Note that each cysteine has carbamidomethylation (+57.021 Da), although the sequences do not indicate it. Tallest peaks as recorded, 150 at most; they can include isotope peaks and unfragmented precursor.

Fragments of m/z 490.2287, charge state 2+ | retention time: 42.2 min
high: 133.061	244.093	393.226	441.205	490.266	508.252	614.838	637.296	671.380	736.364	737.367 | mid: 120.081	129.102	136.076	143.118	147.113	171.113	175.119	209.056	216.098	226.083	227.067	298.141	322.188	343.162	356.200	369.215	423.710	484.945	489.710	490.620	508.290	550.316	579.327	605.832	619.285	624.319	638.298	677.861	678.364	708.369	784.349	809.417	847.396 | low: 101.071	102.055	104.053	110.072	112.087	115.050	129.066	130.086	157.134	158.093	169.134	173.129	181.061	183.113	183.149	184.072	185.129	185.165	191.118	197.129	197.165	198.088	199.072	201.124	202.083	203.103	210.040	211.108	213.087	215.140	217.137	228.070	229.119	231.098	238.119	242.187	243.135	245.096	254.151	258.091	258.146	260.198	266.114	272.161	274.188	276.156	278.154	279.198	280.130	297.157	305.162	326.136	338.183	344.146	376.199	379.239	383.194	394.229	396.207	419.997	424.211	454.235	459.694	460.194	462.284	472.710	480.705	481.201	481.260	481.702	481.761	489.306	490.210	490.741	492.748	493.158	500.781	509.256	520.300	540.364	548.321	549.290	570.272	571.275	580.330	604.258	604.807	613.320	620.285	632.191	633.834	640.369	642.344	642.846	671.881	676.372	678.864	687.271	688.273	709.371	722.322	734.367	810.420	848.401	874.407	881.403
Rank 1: DQVEDAFR
Chance of being right: 99%
Molecular formula: C41H62N12O16
Precursor mass error: +2.2 ppm
Intensity explained: 43%
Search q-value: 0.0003
Observed mass: 978.443 Da
Order not shown by the fragments: D1-Q2
Marked peaks: 101.071 -> immonium Q, 102.055 -> immonium E, 112.087 -> immonium R-NH3, 120.081 -> immonium F, 158.093 -> y1-NH3, 175.119 -> y1, 201.124 -> internal-VE-CO, 211.108 -> internal-VE-H2O, 216.098 -> a2, 226.083 -> b2-H2O, 227.067 -> b2-NH3, 228.070 -> b2-NH3 iso1, 229.119 -> internal-VE, 244.093 -> b2, 245.096 -> b2 iso1, 305.162 -> y2-NH3, 322.188 -> y2, 326.136 -> b3-NH3, 343.162 -> b3, 344.146 -> internal-VED, 376.199 -> y3-NH3, 393.226 -> y3, 394.229 -> y3 iso1, 423.710 -> y7-H2O²⁺, 424.211 -> y7-H2O²⁺ iso1, 508.252 -> y4, 509.256 -> y4 iso1, 619.285 -> y5-H2O, 620.285 -> y5-H2O iso1, 637.296 -> y5, 638.298 -> y5 iso1, 736.364 -> y6, 737.367 -> y6 iso1, 847.396 -> y7-NH3, 848.401 -> y7-NH3 iso1
Another precursor seems to contribute: GLTEAGLYR [z=2] - 171.113 -> b2, 272.161 -> b3, 338.183 -> y2, 508.290 -> y4, 579.327 -> y5, 642.344 -> b7, 708.369 -> y6, 809.417 -> y7

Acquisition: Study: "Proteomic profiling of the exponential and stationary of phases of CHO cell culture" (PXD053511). Source organism: Cricetulus griseus. Cells treated briefly with cycloheximide, pelleted, RIPA lysis with sonication, semi-automated SP3 tryptic digestion; nano-LC C18 (50 cm PepMap) 140 min gradient, Orbitrap Eclipse positive-mode DDA with HCD, Orbitrap MS2. Sample conditions: strain: CHO-K1GS (non-antibody producing); material: cell pellet; medium: CD FortiCHO with 4 mM L-glutamine; treatment: cycloheximide before harvest; dose: 100 µg/ml for 5 min; time: 96 h (exponential phase). Digestion protease: trypsin. MS2 spectra: HCD, acquired on Orbitrap Eclipse.